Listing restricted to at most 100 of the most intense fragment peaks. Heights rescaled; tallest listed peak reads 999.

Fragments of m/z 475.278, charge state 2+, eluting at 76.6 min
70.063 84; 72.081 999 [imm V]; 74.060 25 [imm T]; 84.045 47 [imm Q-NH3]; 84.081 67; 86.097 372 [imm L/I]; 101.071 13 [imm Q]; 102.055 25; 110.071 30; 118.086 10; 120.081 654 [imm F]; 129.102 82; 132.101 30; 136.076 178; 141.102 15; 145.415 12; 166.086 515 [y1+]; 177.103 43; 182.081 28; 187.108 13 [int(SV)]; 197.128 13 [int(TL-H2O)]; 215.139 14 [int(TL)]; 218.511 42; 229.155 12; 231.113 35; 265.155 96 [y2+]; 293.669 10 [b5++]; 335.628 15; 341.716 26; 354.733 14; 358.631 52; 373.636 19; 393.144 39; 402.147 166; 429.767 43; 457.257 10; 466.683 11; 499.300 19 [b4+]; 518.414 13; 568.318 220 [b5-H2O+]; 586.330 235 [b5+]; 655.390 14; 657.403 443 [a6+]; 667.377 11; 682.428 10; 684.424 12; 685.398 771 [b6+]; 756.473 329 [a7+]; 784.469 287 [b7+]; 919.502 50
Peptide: RQTLSVVF (prob. 95%)
Modified residues: none; Monoisotopic mass: 948.5393 Da; Matched intensity: 81%; Backbone bonds with an ion: 4 of 7; Protein's organism: Homo sapiens; Order not shown by the fragments: R1-L4

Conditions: Sample species: Homo sapiens. Recorded for this sample: extract: MHC class I immunoprecipitated peptides. Digestion: none; peptides measured without protease treatment. The instrument in this experiment was orbitrap.